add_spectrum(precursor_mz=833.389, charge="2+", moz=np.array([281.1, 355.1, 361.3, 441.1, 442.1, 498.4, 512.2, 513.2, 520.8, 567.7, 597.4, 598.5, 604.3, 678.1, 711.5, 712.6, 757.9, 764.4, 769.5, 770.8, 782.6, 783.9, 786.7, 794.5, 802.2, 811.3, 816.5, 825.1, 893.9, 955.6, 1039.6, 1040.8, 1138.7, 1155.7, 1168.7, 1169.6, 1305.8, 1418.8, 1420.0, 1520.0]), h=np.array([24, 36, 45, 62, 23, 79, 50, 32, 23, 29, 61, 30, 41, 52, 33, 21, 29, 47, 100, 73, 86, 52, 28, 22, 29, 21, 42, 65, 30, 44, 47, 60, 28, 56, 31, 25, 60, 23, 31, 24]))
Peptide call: (pyro)-QAEEADEQANVHLTK
Chance of being right: 99%
Mods: cyclisation to pyroglutamate on the N-terminus | Elemental formula: C69H108N20O28 | Calculated monoisotopic mass: 1664.7642 Da | Bond coverage: 11 of 14
Peaks accounted for: 361.3: y3 +LTK | 498.4: y4 +H | 597.4: y5 +V | 711.5: y6 +N | 782.6: y7 +A | 1039.6: y9 +EQ | 520.8: y9^2 | 678.1: y12^2 +EAD | 441.1: b4 | 512.2: b5 +A | 955.6: b9 | 1168.7: b11 +NV | 1305.8: b12 +H | 1418.8: b13 +L | 1520.0: b14 +T | 442.1: b4 iso1 | 598.5: y5 iso1 | 1169.6: b11 iso1

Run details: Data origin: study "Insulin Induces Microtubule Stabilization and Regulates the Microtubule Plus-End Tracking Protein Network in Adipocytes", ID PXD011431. The study covers Rattus norvegicus and Mus musculus. MS2 resolution: low (0.5 m/z tolerance).